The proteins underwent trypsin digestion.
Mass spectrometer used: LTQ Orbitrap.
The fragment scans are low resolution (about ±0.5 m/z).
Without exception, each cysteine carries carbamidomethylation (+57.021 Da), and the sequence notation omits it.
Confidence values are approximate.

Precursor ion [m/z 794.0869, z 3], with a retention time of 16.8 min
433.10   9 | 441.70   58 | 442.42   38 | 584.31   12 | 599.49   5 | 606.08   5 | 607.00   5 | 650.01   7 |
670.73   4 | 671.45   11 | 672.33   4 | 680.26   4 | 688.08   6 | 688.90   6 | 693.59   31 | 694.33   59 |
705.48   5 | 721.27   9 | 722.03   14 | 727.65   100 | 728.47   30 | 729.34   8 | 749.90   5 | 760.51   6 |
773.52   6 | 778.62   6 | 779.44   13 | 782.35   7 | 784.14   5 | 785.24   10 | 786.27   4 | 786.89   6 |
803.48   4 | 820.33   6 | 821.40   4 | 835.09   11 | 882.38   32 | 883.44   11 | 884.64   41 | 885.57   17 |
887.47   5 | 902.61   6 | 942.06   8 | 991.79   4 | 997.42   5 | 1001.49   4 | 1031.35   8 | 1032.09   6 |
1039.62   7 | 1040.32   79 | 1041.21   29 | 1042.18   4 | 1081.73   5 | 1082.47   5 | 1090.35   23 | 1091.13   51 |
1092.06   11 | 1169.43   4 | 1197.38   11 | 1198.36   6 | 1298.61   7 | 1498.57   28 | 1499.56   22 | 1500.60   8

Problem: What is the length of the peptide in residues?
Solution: 22 residues.

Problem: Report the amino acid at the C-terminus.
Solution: R, that is, arginine.

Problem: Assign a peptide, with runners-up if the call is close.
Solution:
#1 TVTPVDVGRDELTDPNSPLAKR | 0.99

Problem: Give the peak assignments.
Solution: {"584.31": "y5", "785.24": "y7", "882.38": "y8", "997.42": "y9", "670.73": "y12^2", "835.09": "y15^2", "884.64": "y16^2", "942.06": "y17^2", "693.59": "y19^3", "1090.35": "y20^2", "727.65": "y20^3", "1169.43": "b11", "1498.57": "b14", "749.90": "b14^2", "1039.62": "b20^2", "694.33": "b7-18", "441.70": "y8^2 or y12-18^3", "1040.32": "b10 or y19^2", "786.27": "y7 M+1", "883.44": "y8 M+1", "1499.56": "b14 M+1"}